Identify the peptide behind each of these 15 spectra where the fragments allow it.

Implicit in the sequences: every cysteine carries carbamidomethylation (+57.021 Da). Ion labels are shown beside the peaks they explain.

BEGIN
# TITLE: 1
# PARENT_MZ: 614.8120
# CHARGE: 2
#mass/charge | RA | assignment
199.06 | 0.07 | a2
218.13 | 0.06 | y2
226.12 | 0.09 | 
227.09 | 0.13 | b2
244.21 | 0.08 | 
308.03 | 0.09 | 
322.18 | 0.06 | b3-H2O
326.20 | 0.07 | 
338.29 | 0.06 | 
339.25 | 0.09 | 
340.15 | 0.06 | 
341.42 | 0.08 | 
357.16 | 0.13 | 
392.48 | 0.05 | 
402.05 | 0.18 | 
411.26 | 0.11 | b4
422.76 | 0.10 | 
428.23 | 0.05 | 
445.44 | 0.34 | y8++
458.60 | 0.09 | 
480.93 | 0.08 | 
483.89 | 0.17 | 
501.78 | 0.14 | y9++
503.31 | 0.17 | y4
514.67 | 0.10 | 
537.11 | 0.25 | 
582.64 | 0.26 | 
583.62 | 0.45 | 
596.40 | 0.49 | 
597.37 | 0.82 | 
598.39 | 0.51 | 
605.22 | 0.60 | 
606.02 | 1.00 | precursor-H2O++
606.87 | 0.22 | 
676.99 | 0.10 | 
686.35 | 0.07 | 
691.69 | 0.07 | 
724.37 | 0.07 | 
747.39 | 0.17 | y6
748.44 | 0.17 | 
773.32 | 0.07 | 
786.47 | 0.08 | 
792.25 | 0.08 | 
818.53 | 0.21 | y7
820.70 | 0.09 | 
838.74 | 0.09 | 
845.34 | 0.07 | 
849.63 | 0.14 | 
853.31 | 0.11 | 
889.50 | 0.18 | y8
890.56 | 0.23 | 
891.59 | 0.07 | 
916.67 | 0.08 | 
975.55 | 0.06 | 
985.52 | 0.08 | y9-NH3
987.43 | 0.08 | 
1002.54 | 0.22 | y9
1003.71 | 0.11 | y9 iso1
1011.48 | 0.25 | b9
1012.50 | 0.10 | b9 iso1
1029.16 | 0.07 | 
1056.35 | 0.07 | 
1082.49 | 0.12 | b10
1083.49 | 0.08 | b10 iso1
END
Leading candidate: [+26.0157]-EALAAEDREAK, 0.85
Precursor mass error: -0.1 ppm; Source protein: Thyroid receptor-interacting protein 11 (TRIP11, Q15643)

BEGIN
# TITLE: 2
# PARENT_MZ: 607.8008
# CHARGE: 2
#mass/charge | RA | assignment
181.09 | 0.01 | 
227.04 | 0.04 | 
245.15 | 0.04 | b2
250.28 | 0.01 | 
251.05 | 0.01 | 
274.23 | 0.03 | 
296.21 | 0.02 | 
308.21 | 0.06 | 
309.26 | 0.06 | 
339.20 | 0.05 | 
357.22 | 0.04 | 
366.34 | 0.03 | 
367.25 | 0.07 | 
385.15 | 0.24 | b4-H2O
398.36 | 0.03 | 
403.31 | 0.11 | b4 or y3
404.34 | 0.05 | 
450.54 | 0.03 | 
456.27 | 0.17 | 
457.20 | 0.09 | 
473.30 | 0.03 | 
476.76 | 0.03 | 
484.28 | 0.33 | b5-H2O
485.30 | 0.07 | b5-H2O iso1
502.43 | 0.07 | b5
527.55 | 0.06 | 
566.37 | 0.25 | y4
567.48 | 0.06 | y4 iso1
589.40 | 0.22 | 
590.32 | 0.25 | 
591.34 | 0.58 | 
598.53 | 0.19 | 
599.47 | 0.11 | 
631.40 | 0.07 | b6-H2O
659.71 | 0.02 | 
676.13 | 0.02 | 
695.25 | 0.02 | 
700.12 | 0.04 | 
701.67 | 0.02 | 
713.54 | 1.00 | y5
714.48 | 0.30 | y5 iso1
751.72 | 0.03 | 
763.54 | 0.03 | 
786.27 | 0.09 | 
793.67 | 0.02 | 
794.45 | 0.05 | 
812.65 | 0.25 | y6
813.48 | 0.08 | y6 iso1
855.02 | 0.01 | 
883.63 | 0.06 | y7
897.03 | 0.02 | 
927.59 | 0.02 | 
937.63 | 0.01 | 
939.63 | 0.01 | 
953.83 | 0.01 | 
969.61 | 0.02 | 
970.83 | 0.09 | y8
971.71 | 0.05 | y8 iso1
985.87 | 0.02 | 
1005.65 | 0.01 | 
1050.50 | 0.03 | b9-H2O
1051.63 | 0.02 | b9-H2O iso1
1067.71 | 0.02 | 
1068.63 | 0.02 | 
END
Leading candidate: EDSAVFYE[+14.0157]LK, 0.80

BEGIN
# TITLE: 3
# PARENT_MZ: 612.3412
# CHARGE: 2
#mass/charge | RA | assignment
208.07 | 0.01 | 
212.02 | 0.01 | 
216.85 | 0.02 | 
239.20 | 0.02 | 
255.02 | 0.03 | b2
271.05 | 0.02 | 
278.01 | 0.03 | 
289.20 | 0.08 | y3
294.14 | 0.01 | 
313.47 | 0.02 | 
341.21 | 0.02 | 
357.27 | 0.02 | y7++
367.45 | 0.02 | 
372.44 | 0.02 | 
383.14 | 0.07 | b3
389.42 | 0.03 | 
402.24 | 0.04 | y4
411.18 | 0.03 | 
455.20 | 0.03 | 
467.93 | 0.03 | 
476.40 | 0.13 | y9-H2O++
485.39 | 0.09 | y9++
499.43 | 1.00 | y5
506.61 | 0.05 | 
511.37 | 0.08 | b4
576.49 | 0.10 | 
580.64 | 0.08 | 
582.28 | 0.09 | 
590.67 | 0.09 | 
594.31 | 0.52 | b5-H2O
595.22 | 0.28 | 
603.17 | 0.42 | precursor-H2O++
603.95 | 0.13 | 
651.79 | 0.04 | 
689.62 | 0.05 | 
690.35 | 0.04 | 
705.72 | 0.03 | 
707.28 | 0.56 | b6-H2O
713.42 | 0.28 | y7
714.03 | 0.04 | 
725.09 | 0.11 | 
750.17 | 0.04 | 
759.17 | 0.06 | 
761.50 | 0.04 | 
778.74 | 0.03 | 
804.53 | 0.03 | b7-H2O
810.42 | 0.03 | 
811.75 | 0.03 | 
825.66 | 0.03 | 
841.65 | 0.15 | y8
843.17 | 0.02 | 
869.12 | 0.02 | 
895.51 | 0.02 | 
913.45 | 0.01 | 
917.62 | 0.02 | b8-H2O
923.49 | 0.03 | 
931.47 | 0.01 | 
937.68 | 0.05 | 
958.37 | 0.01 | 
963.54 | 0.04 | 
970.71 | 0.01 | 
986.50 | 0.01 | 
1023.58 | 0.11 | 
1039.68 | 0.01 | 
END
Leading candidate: [+26.0157]-LDQQTLPLGGR, 0.85
Precursor mass error: +0.7 ppm; Source protein: RNA-binding protein 10 (RBM10, P98175)

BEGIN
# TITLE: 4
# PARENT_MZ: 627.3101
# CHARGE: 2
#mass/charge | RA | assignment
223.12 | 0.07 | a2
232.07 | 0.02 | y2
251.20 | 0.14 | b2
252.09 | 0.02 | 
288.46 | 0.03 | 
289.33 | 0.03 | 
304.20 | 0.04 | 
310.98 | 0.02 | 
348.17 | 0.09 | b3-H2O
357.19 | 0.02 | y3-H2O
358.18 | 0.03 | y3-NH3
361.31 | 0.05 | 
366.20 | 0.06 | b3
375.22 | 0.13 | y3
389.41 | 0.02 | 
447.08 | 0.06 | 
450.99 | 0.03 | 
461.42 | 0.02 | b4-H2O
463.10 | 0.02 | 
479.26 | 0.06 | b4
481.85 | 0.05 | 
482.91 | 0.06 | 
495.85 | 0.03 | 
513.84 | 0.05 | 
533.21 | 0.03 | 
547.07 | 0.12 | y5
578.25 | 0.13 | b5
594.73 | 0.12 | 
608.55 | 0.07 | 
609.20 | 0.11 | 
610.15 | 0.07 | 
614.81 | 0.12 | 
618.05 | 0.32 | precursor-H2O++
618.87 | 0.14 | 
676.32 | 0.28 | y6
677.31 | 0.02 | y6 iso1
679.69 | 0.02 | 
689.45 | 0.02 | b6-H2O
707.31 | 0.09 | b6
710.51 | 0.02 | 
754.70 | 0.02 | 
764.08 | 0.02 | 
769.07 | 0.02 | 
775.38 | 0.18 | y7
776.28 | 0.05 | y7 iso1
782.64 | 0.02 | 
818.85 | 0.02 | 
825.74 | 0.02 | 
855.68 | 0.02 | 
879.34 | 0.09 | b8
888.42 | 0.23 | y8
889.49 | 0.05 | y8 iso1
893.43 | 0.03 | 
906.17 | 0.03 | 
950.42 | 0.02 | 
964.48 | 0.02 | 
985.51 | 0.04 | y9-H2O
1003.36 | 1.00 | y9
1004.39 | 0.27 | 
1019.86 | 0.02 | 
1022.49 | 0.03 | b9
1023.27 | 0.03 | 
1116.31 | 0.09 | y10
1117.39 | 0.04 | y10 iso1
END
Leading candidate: HIDLVEGDE[+14.0157]GR, 0.90
Precursor mass error: +0.7 ppm; Source protein: Hexokinase-1 (HK1, P19367)

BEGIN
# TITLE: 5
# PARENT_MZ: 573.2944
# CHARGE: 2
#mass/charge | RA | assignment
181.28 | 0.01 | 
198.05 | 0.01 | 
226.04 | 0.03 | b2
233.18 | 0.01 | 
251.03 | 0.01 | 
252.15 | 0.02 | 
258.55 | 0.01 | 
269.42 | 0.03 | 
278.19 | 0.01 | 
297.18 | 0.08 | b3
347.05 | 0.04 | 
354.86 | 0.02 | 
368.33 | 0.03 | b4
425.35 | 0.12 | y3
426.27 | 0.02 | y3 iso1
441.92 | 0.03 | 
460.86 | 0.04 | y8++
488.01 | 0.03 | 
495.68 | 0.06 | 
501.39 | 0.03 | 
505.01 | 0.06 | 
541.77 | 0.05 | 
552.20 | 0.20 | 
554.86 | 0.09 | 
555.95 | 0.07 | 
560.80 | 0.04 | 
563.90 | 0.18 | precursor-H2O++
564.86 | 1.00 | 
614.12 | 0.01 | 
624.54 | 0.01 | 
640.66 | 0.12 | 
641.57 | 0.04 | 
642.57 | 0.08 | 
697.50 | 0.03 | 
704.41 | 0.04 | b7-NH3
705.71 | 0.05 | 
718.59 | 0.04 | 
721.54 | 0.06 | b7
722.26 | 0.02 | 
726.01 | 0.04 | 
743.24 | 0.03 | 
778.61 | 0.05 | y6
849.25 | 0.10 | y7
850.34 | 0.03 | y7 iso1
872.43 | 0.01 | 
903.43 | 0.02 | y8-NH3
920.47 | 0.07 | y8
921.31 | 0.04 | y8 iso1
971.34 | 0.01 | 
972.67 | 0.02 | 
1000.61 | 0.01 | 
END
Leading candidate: [+26.0157]-QAAAHTDHLR, 0.85
Precursor mass error: +0.4 ppm; Source protein: MICOS complex subunit MIC60 (IMMT, Q16891)

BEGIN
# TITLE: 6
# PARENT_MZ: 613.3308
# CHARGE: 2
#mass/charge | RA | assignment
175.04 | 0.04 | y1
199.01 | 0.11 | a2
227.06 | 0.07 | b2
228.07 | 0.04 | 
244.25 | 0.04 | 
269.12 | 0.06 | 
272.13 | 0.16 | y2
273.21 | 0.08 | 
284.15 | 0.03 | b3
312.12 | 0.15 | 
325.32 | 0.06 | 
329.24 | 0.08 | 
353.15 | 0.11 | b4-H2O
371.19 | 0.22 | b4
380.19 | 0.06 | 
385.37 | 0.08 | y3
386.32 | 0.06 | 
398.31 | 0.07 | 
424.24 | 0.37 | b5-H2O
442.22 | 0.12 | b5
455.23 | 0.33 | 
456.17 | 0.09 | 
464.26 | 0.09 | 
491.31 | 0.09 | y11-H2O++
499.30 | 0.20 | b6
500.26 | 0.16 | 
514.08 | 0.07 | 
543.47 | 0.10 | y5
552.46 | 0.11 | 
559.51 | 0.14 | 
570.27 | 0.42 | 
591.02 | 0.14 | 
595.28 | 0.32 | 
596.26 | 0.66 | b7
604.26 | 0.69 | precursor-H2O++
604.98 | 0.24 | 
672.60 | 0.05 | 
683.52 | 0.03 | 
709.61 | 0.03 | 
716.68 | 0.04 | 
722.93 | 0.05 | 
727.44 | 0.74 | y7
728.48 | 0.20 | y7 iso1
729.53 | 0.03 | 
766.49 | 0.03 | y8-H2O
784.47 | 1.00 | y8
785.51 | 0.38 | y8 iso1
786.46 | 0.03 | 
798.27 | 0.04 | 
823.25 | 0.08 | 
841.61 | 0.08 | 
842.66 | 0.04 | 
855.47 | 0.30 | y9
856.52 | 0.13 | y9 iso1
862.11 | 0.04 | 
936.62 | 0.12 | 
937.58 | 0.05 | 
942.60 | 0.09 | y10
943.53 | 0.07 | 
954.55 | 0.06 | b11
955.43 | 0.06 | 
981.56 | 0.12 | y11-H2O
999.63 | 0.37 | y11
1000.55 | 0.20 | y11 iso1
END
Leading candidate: [+26.0157]-SLGSAGPSGTLPR, 0.75

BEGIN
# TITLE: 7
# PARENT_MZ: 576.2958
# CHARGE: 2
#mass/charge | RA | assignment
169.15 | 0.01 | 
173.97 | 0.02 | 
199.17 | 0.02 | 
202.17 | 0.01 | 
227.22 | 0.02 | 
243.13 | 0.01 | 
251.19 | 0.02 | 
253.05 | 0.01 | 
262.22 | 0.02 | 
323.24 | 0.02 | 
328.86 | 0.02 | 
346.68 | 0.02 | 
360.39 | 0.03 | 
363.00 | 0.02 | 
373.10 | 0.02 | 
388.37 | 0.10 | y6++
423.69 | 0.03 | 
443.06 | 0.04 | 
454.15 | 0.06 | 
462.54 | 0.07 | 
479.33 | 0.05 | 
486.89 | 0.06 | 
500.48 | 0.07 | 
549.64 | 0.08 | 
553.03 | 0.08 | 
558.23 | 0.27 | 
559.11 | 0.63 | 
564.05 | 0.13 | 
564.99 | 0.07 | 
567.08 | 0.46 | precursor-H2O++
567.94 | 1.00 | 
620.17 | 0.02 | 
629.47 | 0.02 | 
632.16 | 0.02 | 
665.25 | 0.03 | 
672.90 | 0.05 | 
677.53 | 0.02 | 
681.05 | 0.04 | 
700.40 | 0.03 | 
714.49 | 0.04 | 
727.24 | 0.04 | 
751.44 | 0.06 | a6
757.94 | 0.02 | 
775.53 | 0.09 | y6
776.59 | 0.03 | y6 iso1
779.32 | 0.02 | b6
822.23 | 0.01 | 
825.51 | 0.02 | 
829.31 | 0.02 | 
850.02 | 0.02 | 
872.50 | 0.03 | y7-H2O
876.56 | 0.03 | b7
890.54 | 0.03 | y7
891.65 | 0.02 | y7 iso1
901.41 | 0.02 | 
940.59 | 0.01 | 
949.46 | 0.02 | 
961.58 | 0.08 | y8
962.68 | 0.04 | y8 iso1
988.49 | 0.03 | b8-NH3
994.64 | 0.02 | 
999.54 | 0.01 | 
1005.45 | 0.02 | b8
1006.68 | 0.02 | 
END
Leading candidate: W[+3.9949]ADVRFPEK, 0.75

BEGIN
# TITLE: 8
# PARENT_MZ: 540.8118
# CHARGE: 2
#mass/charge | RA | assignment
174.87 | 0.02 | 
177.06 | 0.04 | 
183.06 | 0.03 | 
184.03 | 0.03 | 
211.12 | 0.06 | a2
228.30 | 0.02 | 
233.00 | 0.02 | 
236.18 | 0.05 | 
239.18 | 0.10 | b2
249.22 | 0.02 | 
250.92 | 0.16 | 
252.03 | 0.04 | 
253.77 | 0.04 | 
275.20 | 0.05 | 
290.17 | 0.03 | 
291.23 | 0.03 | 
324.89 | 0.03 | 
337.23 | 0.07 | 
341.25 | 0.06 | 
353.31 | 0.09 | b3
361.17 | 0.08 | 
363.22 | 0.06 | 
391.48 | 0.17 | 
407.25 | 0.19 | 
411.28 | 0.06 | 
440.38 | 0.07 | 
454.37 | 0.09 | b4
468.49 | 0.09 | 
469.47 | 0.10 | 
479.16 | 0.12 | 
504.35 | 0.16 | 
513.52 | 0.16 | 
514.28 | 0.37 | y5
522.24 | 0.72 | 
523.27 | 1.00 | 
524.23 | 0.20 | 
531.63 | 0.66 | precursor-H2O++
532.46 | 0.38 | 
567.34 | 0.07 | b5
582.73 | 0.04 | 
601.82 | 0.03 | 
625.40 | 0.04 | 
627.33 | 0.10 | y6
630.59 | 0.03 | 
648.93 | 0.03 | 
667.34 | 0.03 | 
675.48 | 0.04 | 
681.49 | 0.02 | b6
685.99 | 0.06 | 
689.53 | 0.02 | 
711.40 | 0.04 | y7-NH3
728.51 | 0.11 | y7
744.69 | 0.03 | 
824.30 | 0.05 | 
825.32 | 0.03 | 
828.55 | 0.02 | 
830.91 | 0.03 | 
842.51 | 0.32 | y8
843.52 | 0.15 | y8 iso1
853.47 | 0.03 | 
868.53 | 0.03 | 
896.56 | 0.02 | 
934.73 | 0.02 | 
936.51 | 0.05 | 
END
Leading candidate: [+26.0157]-LVNTINPGAR, 0.85
Precursor mass error: +0.3 ppm; Source protein: Regulator of nonsense transcripts 1 (UPF1, Q92900)

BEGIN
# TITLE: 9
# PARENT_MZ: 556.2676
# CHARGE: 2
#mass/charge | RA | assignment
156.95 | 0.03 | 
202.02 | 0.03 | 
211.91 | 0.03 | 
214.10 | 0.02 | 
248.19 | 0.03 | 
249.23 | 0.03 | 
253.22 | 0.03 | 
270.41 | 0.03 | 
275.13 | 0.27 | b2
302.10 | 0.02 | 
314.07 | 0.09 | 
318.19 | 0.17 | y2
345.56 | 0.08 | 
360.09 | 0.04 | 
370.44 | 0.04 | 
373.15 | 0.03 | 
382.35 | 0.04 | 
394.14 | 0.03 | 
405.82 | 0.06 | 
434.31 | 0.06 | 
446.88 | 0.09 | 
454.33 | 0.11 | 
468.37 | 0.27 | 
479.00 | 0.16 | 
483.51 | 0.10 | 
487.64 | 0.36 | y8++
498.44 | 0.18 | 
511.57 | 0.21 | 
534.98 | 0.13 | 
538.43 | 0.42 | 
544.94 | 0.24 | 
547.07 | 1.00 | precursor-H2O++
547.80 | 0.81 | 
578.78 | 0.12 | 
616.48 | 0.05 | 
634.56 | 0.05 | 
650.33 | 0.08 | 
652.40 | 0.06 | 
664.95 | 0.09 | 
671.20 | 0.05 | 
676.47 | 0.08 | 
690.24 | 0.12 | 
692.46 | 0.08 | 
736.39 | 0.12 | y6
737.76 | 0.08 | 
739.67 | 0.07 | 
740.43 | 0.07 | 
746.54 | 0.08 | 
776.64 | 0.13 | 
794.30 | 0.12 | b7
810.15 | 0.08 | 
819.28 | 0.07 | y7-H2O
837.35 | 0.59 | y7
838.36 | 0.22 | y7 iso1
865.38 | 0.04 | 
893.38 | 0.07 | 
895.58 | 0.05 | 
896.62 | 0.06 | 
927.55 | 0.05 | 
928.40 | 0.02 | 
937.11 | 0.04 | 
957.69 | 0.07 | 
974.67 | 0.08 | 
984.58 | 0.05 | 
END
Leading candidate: HHTAAFEE[+14.0157]R, 0.90
Precursor mass error: -0.0 ppm; Source protein: Plectin (PLEC, Q15149)

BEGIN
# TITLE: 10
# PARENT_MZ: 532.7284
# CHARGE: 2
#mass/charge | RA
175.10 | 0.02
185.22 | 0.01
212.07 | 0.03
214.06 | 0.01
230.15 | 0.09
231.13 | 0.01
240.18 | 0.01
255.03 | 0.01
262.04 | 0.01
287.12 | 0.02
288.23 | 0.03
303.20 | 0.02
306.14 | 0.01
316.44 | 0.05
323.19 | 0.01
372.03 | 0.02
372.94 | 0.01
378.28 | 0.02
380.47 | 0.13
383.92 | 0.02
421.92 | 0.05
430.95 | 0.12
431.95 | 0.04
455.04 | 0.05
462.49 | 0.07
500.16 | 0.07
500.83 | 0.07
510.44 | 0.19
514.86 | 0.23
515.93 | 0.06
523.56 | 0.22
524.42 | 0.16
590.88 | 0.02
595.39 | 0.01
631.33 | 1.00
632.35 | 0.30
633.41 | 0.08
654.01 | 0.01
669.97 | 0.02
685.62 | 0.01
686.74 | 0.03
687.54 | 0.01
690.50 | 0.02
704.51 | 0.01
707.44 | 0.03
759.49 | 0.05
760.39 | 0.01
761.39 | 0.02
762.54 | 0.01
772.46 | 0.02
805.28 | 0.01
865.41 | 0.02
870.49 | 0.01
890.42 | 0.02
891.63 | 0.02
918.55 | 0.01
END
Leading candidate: unassigned

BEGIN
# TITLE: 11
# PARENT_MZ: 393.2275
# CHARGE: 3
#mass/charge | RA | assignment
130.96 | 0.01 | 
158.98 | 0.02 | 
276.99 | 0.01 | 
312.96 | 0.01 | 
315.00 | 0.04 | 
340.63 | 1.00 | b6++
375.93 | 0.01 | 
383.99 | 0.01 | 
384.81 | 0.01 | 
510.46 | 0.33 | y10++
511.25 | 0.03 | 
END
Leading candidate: RRPRGGAHGGR picked at isotope +1, 0.75

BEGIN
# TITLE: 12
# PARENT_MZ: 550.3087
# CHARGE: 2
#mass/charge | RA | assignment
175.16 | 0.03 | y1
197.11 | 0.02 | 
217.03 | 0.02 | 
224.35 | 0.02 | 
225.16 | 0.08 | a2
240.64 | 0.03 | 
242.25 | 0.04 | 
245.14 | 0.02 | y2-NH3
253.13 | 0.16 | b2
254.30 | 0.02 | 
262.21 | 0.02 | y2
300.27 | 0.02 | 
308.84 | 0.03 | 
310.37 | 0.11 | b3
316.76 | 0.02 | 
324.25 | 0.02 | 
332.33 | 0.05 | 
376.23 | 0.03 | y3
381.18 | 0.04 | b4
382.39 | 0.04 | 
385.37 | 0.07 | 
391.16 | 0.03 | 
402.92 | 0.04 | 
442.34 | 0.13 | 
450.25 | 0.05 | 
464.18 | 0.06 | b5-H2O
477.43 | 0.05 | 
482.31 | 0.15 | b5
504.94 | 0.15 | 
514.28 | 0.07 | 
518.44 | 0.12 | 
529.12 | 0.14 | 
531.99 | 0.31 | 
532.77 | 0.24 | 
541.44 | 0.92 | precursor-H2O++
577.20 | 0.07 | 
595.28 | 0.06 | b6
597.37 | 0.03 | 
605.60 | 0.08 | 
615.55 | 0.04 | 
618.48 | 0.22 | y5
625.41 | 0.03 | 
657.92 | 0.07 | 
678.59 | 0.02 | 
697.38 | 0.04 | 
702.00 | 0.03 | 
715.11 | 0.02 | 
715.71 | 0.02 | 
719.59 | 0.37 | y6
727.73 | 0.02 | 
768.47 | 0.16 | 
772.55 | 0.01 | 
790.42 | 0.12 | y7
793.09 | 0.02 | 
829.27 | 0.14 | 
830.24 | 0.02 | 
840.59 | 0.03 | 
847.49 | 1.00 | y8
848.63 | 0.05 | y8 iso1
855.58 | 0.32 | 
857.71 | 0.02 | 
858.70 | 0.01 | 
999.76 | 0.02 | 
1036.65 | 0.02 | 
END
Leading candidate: [+26.0157]-ILGATIENSR, 0.85
Precursor mass error: -0.4 ppm; Source protein: Keratin, type I cytoskeletal 19 (KRT19, P08727)

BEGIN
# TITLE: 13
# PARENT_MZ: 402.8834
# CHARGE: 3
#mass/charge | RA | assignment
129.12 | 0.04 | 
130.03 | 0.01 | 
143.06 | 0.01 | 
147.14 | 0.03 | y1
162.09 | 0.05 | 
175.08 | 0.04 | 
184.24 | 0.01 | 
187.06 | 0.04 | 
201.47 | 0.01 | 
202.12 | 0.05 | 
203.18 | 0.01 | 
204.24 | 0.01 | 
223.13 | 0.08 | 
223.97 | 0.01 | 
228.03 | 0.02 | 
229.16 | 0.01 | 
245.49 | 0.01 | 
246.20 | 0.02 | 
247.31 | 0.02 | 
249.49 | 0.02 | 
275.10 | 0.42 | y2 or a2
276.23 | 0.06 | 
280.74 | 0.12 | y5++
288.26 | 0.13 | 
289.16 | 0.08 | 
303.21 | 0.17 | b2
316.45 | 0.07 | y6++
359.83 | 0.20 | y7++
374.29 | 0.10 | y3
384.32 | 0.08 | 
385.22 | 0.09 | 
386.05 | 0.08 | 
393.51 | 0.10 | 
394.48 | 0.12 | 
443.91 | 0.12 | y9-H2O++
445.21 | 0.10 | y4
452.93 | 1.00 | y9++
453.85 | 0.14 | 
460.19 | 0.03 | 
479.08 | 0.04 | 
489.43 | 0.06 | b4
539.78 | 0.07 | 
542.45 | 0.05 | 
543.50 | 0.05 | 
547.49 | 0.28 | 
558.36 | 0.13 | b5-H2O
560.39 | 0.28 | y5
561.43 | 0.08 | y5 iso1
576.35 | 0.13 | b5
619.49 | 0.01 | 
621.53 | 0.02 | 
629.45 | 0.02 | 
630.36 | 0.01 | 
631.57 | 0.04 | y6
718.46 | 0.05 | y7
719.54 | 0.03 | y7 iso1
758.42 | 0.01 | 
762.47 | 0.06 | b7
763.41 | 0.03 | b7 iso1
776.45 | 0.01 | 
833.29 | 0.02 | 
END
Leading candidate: [+26.0157]-IYGESADAVKK, 0.90
Precursor mass error: -0.7 ppm; Source protein: RNA-binding protein FXR1 (FXR1, P51114)

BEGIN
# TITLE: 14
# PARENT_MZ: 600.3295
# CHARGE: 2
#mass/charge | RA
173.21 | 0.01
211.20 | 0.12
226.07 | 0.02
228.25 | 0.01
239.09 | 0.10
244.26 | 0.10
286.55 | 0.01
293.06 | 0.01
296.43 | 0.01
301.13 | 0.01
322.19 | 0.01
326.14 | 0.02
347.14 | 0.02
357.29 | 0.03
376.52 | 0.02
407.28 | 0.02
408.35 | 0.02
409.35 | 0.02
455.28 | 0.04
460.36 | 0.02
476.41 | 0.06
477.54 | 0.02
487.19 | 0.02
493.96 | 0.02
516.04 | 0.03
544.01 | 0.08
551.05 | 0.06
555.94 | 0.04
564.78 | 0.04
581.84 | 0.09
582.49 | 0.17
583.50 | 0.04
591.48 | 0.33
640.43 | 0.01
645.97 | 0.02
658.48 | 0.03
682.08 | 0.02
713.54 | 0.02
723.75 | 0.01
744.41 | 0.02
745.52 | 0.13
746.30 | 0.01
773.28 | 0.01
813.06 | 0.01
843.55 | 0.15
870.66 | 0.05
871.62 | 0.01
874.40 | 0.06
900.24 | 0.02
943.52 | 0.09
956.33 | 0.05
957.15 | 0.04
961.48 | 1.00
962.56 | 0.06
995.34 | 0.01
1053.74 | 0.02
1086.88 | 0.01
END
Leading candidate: no confident match

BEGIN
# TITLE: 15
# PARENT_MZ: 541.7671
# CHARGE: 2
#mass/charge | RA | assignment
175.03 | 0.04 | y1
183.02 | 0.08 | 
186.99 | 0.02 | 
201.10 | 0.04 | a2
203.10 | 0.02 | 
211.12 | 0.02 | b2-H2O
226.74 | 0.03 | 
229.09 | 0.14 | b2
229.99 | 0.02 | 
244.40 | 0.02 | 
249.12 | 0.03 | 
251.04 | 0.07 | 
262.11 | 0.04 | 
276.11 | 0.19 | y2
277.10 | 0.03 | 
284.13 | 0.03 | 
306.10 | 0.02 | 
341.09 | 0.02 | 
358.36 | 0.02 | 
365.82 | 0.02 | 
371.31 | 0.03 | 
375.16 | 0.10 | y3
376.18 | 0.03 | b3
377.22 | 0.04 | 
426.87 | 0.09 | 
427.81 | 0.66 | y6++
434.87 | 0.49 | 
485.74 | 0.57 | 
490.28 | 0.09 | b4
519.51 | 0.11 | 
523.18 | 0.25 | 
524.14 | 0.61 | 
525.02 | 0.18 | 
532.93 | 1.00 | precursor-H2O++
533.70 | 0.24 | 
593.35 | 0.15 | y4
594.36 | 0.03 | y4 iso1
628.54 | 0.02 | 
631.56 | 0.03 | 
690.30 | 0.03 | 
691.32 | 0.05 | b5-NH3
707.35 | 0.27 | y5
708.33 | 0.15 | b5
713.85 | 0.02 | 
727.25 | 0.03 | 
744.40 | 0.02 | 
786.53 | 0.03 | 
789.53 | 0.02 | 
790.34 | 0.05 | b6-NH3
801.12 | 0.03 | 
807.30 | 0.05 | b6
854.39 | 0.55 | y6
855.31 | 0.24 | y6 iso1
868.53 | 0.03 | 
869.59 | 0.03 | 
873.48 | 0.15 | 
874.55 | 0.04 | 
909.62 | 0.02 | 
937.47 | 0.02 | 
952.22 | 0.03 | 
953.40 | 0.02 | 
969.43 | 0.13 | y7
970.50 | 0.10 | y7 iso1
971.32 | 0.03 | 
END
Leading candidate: LDFNW[+31.9898]VTR, 0.90
Precursor mass error: +0.4 ppm; Source protein: Liprin-beta-1 (PPFIBP1, Q86W92)

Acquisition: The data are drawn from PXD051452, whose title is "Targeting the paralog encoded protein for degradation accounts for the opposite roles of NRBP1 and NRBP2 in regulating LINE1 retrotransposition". The analysed material came from Homo sapiens. The sample was digested using trypsin. Fragment masses are of low resolution, good to about 0.5 m/z.